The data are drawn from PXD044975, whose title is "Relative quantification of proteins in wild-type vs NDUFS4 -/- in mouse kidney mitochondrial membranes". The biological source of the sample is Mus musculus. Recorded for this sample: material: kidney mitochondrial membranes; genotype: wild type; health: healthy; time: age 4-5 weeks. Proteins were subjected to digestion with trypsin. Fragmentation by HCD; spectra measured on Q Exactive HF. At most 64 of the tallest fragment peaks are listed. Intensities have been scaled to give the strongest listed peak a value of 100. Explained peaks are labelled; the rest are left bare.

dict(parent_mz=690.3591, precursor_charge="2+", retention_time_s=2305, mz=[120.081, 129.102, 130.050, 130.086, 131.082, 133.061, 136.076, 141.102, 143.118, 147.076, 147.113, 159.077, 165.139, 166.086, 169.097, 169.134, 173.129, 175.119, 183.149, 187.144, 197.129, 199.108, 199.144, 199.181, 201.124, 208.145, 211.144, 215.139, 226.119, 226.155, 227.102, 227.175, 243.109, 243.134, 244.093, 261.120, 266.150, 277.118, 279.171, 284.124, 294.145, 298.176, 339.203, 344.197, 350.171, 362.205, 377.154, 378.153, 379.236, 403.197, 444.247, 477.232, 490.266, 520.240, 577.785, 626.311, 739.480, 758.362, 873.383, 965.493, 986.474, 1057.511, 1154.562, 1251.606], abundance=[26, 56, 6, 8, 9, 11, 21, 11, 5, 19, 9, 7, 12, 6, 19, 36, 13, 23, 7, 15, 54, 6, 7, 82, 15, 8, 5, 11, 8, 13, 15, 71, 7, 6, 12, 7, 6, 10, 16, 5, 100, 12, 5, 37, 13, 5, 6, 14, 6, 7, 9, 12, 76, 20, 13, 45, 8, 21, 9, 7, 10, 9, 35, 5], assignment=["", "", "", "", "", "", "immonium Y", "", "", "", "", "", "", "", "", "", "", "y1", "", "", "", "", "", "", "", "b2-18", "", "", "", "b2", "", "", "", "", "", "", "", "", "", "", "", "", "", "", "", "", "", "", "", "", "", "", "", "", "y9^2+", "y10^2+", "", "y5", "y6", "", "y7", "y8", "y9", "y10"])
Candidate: KPPAIDWAYYR, probability 99%
Theoretical neutral mass: 1378.7034 Da
Mass error: +0.2 ppm
Explained intensity: 18%
Cleavages seen: 7 of 10
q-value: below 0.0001
Protein: ATP synthase peripheral stalk subunit d, mitochondrial (Atp5pd, Q9DCX2)
Protein positions: 48-58
Organism: Mus musculus
Observed mass: 1378.704 Da
Specificity: one end was not made by the enzyme